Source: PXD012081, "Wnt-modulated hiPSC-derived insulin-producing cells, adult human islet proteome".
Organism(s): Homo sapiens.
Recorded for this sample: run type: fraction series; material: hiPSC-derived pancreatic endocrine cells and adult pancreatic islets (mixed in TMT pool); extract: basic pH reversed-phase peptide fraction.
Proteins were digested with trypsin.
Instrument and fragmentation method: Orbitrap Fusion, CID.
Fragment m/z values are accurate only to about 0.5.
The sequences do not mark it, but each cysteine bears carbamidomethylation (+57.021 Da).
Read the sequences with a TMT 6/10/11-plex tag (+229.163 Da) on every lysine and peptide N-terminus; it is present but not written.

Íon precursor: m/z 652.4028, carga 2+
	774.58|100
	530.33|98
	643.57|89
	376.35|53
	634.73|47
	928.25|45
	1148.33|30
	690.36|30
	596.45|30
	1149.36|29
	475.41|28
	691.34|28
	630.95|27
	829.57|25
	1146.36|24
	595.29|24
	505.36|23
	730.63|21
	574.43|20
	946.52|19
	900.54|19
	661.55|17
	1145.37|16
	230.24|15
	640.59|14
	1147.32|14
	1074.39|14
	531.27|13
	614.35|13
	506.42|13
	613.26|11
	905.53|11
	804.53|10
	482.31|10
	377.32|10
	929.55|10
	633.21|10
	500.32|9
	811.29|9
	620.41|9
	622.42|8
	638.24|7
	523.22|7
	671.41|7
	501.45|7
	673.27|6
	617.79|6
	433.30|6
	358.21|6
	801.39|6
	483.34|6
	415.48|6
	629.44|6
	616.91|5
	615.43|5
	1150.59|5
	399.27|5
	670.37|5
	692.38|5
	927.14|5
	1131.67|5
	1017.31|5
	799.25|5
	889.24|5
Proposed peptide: GAGDLSVVK (prob. 0.99)
Modified residues: only the fixed ones | Chemical formula: C52[13C]8H104N12[15N]2O17 | Error: -0.2 ppm | Intensity explained: 42% | Bonds covered: 6 of 8 | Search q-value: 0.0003 | Source protein: Peroxisomal trans-2-enoyl-CoA reductase (PECR, Q9BY49) | Residues: 283-291 | Organism: Homo sapiens | Neutral mass: 1302.791 Da | Residues the ladder does not order: G1-A2, G3-D4
Ion assignments: y5 at 774.58; b4 at 530.33; precursor-H2O 2+ at 643.57; y1 at 376.35; y2 at 475.41; b7 at 829.57; y3 at 574.43; y7 at 946.52; a8 at 900.54; y4 at 661.55; b4 M+1 at 531.27; y1 M+1 at 377.32; b2 at 358.21